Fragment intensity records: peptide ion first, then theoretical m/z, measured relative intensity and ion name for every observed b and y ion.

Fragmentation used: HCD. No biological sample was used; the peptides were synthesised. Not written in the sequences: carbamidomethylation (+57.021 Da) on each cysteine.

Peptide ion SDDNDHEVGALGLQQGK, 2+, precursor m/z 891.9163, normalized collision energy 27
147.11 (6.0) <y1>, 203.07 (1.0) <b2>
204.13 (33.0) <y2>, 318.09 (3.0) <b3>
332.19 (39.0) <y3>, 432.14 (3.0) <b4>
460.25 (25.0) <y4>, 547.16 (13.0) <b5>
573.34 (12.0) <y5>, 605.75 (5.0) <b12++>
618.84 (34.0) <y12++>, 630.36 (56.0) <y6>
662.29 (3.0) <b13++>, 676.35 (9.0) <y13++>
684.22 (37.0) <b6>, 726.32 (2.0) <b14++>
733.37 (26.0) <y14++>, 743.44 (29.0) <y7>
790.35 (7.0) <b15++>, 790.89 (58.0) <y15++>
813.26 (73.0) <b7>, 814.48 (14.0) <y8>
818.86 (6.0) <b16++>, 848.40 (4.0) <y16++>
871.50 (100.0) <y9>, 912.33 (78.0) <b8>
969.35 (15.0) <b9>, 970.57 (53.0) <y10>
1040.39 (34.0) <b10>, 1099.61 (33.0) <y11>
1153.48 (37.0) <b11>, 1210.50 (20.0) <b12>
1236.67 (14.0) <y12>, 1323.58 (28.0) <b13>
1351.70 (3.0) <y13>, 1451.64 (22.0) <b14>
1579.70 (13.0) <b15>, 1636.72 (4.0) <b16>

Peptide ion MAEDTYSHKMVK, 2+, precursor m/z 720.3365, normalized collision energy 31
147.11 (52.0) <y1>, 203.08 (100.0) <b2>
246.18 (40.0) <y2>, 332.13 (31.0) <b3>
377.22 (34.0) <y3>, 446.74 (4.0) <y7++>
447.15 (24.0) <b4>, 497.26 (19.0) <y8++>
505.32 (32.0) <y4>, 532.23 (7.0) <b9++>
548.20 (11.0) <b5>, 554.78 (24.0) <y9++>
597.75 (14.0) <b10++>, 619.30 (61.0) <y10++>
642.38 (25.0) <y5>, 647.28 (30.0) <b11++>
654.82 (74.0) <y11++>, 729.41 (56.0) <y6>
892.47 (47.0) <y7>, 935.36 (6.0) <b8>
993.52 (46.0) <y8>, 1063.45 (24.0) <b9>
1108.55 (57.0) <y9>, 1194.49 (24.0) <b10>
1237.59 (57.0) <y10>, 1293.56 (29.0) <b11>
1308.63 (27.0) <y11>

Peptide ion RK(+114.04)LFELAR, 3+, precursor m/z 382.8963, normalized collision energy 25
175.12 (18.0) <y1>, 180.12 (5.0) <y3++>
200.13 (2.0) <b2++>, 246.16 (34.0) <y2>
256.67 (8.0) <b3++>, 318.18 (8.0) <y5++>
330.20 (8.0) <b4++>, 359.24 (88.0) <y3>
394.72 (6.0) <b5++>, 399.25 (8.0) <b2>
488.28 (100.0) <y4>, 512.33 (28.0) <b3>
635.35 (36.0) <y5>, 659.40 (16.0) <b4>
748.44 (1.0) <y6>, 788.44 (12.0) <b5>

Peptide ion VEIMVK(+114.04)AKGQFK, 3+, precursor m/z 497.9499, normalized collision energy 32
147.11 (16.0) <y1>, 229.12 (70.0) <b2>
240.13 (1.0) <y4++>, 294.18 (17.0) <y2>
422.24 (3.0) <y3>, 460.77 (36.0) <y7++>
473.24 (8.0) <b4>, 479.26 (28.0) <y4>
510.30 (69.0) <y8++>, 575.82 (100.0) <y9++>
607.36 (18.0) <y5>, 632.37 (88.0) <y10++>
678.39 (43.0) <y6>, 696.89 (29.0) <y11++>
920.53 (36.0) <y7>, 1019.60 (26.0) <y8>
1150.64 (9.0) <y9>